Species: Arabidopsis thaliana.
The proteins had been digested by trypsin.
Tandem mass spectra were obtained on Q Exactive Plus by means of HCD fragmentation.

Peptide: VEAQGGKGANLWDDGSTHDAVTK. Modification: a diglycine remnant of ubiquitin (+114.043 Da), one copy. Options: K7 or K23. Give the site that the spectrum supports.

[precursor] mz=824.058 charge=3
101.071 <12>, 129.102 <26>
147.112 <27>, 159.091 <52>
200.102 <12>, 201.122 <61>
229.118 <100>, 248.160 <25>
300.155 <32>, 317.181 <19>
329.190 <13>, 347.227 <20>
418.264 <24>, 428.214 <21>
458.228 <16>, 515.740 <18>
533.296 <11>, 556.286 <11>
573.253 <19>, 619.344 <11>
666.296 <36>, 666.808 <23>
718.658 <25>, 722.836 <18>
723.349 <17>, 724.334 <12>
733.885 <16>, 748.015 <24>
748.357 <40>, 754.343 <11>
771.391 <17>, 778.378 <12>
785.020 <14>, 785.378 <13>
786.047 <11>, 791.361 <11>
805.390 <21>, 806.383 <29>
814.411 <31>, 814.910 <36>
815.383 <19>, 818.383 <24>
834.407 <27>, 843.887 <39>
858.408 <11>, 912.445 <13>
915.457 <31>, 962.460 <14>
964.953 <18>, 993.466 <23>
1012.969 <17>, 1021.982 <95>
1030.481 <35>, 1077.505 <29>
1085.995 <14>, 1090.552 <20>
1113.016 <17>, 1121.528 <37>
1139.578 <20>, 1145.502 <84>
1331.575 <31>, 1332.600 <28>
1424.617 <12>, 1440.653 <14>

The peptide is VEAQGGK(gg)GANLWDDGSTHDAVTK; the site is K7. K7, not K23, is consistent with y12^2 at 666.296, y10 at 1030.481 and y11 at 1145.502.

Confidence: very high
Fragment annotation:
101.071 Imm-Q
129.102 y1-H2O
147.112 y1
159.091 Imm-W
200.102 int AQ
201.122 a2
229.118 b2
248.160 y2
300.155 b3
347.227 y3
418.264 y4
428.214 b4
458.228 y9^2
515.740 y10^2
533.296 y5
573.253 y11^2
666.296 y12^2
722.836 y13^2
724.334 y20^3
748.015 y21^3
748.357 y21^3 13C
771.391 y7
806.383 y15-H2O^2
815.383 y15^2
818.383 parent-NH3^3
843.887 y16^2
912.445 b9
915.457 y9
964.953 y17^2
993.466 y18^2
1012.969 y19-H2O^2
1021.982 y19^2
1030.481 y10
1077.505 y20-NH3^2
1085.995 y20^2
1113.016 y21-NH3^2
1121.528 y21^2
1139.578 b11
1145.502 y11
1331.575 y12